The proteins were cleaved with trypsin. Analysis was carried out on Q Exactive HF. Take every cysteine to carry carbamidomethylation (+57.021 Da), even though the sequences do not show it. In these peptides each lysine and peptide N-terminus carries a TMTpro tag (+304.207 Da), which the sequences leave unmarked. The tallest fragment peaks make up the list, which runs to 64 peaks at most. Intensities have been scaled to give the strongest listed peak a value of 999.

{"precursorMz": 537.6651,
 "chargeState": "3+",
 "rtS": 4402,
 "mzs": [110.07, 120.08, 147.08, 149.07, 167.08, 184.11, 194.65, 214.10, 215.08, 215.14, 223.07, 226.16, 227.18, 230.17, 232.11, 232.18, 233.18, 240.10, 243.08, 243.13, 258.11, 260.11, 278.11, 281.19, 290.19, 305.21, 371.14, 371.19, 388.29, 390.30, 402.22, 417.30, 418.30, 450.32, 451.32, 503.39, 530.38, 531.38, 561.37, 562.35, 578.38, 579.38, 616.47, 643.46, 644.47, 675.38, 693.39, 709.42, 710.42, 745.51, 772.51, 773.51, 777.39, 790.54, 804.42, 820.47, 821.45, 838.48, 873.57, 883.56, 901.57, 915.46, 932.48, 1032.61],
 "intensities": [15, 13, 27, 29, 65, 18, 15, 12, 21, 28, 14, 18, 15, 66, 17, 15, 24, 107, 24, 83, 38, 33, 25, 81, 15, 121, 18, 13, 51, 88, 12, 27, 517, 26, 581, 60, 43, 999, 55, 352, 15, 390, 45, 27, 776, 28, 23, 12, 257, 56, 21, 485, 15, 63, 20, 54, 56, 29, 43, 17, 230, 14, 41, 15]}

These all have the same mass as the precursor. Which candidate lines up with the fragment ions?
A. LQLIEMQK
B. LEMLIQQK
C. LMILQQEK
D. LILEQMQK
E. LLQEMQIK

Candidate D: LILEQMQK.

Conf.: 0.99
Fragment ions: y_1 451.32, y_1 2+ 226.16, y_2 579.38, y_2 2+ 290.19, y_3 710.42, y_4 838.48, b_1 418.30, b_2 531.38, b_3 644.47, b_4 773.51, b_5 901.57, b_6 1032.61, y_2-H2O 561.37, y_2-NH3 562.35, y_3-NH3 693.39, y_4-H2O 820.47, y_4-NH3 821.45, b_5-H2O 883.56, a_1 390.30, a_2 503.39, a_3 616.47, a_4 745.51, a_5 873.57, LE-CO internal 215.14, IL internal 227.18, QM-CO internal 232.11, EQ-H2O internal 240.10, LE internal 243.13, EQ internal 258.11, QM internal 260.11, LEQ internal 371.19, whole tag 305.21